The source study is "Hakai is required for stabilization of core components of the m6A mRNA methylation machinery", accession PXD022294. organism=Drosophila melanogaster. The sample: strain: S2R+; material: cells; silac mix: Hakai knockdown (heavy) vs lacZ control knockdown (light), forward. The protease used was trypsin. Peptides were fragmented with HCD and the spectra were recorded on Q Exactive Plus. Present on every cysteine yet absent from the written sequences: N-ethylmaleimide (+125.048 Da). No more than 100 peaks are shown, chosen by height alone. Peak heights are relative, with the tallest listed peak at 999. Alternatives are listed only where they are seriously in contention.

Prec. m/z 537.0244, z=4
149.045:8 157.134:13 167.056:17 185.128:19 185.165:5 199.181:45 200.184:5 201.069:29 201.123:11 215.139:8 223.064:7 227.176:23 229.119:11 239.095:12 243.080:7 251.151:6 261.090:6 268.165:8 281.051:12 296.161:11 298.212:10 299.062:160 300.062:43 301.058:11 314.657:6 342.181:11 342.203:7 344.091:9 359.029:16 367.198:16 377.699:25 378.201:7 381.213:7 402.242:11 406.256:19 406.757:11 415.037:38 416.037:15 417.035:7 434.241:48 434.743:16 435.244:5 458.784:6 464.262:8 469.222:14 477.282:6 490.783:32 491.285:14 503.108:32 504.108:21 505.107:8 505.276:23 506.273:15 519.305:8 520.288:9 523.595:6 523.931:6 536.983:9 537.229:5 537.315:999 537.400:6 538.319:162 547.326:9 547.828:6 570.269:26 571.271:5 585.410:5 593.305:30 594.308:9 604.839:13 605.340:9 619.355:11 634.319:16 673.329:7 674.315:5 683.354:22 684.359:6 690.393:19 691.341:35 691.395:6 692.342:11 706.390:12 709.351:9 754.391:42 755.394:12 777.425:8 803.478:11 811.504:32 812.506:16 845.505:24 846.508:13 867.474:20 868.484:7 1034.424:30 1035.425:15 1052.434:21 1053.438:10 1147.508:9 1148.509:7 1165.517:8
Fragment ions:
185.128  y1
469.222  y3
570.269  y4
683.354  y5
342.181  y5++
754.391  y6
377.699  y6++
867.474  y7
434.241  y7++
490.783  y8++
547.326  y9++
604.839  y10++
709.351  b6
1052.434  b8
1165.517  b9
268.165  y2-CH4SO
506.273  y4-CH4SO
619.355  y5-CH4SO
690.393  y6-CH4SO
803.478  y7-CH4SO
402.242  y7-CH4SO++
458.784  y8-CH4SO++
505.276  b4-H2O
634.319  b5-H2O
691.341  b6-H2O
1034.424  b8-H2O
1147.508  b9-H2O
215.139  a2
298.212  internal-IIA
342.203  internal-DLI
378.201  y6++ M+1
434.743  y7++ M+1
435.244  y7++ M+2
491.285  y8++ M+1
547.828  y9++ M+1
571.271  y4 M+1
605.340  y10++ M+1
684.359  y5 M+1
691.395  y6-CH4SO M+1
692.342  b6-H2O M+1
755.394  y6 M+1
868.484  y7 M+1
1035.425  b8-H2O M+1
1053.438  b8 M+1
1148.509  b9-H2O M+1
Match: ELR[+10.0083]NEGCDLIIALTHM[+15.9949]R[+10.0083] (very high, 99%)
Mods: a heavy SILAC label on R3, oxidation on M16 and a heavy SILAC label on R17
Share of listed intensity explained: 25%
Bonds covered: 10 of 16
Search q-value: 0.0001
Protein: Uncharacterized protein, isoform C (Dmel\CG11883, A8DY95)
Taxon: Drosophila melanogaster